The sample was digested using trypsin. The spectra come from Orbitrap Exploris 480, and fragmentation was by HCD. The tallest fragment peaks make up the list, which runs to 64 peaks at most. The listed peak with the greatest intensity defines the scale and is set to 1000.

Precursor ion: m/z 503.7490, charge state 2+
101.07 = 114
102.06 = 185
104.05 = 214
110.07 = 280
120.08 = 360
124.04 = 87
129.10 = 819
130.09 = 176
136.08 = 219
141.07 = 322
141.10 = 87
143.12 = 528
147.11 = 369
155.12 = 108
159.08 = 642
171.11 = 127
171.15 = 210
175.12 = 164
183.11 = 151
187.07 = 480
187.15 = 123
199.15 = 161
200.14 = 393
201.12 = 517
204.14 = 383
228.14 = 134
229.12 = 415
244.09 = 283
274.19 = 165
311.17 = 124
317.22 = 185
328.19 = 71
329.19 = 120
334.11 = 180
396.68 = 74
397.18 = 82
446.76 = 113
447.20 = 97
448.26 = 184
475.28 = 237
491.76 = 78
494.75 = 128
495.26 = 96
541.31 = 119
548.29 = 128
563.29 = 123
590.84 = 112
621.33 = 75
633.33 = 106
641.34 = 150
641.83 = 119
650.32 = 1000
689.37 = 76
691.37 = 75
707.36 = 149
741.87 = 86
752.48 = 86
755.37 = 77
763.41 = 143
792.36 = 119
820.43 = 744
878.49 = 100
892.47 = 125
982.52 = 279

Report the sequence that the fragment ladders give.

Taking the precursor at m/z 503.7490 with its charge of 2+, we get a neutral mass of 1005.483 Da.

y series, C-terminal residue first, counted from water plus a proton (19.018):
y1 147.11: +128.09 = K
y2 204.14: +57.03 = G
y3 317.22: +113.08 = L/I
y4 448.26: +131.04 = M
y5 563.29: +115.03 = D
y6 650.32: +87.03 = S
y7 763.41: +113.09 = L/I
y8 820.43: +57.02 = G
Interval from the last y ion to the full peptide (MH+): 186.06 = a gap (could be W, or A + D, or E + G, in either order)

From a start of one proton (1.007), the b ions read from the N-terminal end:
b? 187.07: +186.06 = a gap (could be W, or A + D, or E + G, in either order)
b? 244.09: +57.02 = G

Together the steps give {186.06}GLSDMLGK, with each open stretch written as its mass. L stands for leucine or isoleucine, which have the same mass.

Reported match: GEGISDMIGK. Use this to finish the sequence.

186.06: GE, 186.064 by calculation
The peptide's calculated mass is 1005.480 Da.

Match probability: 99%
Ions assigned:
- 102.06: Imm-E
- 104.05: Imm-M
- 129.10: y1-H2O
- 130.09: y1-NH3
- 147.11: y1
- 159.08: a2
- 187.07: b2
- 204.14: y2
- 244.09: b3
- 317.22: y3
- 334.11: internal-SDM
- 447.20: internal-ISDM
- 448.26: y4
- 494.75: p-H2O(2+)
- 563.29: y5
- 650.32: y6
- 763.41: y7
- 820.43: y8